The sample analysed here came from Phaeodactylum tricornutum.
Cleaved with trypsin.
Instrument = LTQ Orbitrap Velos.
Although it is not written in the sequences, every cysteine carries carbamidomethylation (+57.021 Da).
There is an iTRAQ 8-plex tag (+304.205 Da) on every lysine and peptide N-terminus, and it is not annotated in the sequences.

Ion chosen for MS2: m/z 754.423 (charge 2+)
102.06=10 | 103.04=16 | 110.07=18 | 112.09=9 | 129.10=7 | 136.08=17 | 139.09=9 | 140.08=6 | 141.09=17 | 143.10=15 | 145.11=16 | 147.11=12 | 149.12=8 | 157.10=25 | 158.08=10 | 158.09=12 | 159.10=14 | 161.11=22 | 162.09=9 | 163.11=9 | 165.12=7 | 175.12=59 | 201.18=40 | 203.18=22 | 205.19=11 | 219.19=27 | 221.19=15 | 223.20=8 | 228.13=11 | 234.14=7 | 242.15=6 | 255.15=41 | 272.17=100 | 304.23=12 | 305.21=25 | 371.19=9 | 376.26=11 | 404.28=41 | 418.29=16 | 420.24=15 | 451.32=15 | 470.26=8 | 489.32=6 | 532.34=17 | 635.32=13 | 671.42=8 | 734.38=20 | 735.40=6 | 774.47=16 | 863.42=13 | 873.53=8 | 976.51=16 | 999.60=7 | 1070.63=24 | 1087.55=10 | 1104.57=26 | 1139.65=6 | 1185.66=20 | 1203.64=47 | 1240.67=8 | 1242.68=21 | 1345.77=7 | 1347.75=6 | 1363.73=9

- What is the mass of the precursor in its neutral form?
  1506.831 Da, from (m/z − 1.00728) × 2.

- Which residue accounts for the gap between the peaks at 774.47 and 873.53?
  The match is valine (V): gap 99.06, residue mass 99.07.

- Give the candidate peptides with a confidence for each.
  VQLEVFSEPR (prob. 0.99)

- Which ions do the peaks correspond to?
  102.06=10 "imm. E" | 103.04=16 "n/a" | 110.07=18 "n/a" | 112.09=9 "imm. R-17" | 129.10=7 "n/a" | 136.08=17 "n/a" | 139.09=9 "n/a" | 140.08=6 "n/a" | 141.09=17 "n/a" | 143.10=15 "n/a" | 145.11=16 "n/a" | 147.11=12 "n/a" | 149.12=8 "n/a" | 157.10=25 "n/a" | 158.08=10 "n/a" | 158.09=12 "y1-17" | 159.10=14 "n/a" | 161.11=22 "n/a" | 162.09=9 "n/a" | 163.11=9 "n/a" | 165.12=7 "n/a" | 175.12=59 "y1" | 201.18=40 "n/a" | 203.18=22 "n/a" | 205.19=11 "n/a" | 219.19=27 "n/a" | 221.19=15 "n/a" | 223.20=8 "n/a" | 228.13=11 "n/a" | 234.14=7 "n/a" | 242.15=6 "n/a" | 255.15=41 "y2-17" | 272.17=100 "y2" | 304.23=12 "n/a" | 305.21=25 "n/a" | 371.19=9 "QLE internal" | 376.26=11 "n/a" | 404.28=41 "b1" | 418.29=16 "n/a" | 420.24=15 "n/a" | 451.32=15 "n/a" | 470.26=8 "QLEV internal" | 489.32=6 "n/a" | 532.34=17 "b2" | 635.32=13 "y5" | 671.42=8 "n/a" | 734.38=20 "y6" | 735.40=6 "n/a" | 774.47=16 "b4" | 863.42=13 "y7" | 873.53=8 "b5" | 976.51=16 "y8" | 999.60=7 "n/a" | 1070.63=24 "n/a" | 1087.55=10 "y9-17" | 1104.57=26 "y9" | 1139.65=6 "n/a" | 1185.66=20 "n/a" | 1203.64=47 "n/a" | 1240.67=8 "n/a" | 1242.68=21 "n/a" | 1345.77=7 "n/a" | 1347.75=6 "n/a" | 1363.73=9 "n/a"

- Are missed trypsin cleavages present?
  Zero missed sites.

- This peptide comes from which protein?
  Aminopeptidase N (PTTT1_LOCUS22164, A0A8J9T5D8), residues 183 to 192.

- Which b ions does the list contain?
  b1, b2, b4 and b5.

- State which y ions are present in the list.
  y1, y2, y5, y6, y7, y8 and y9.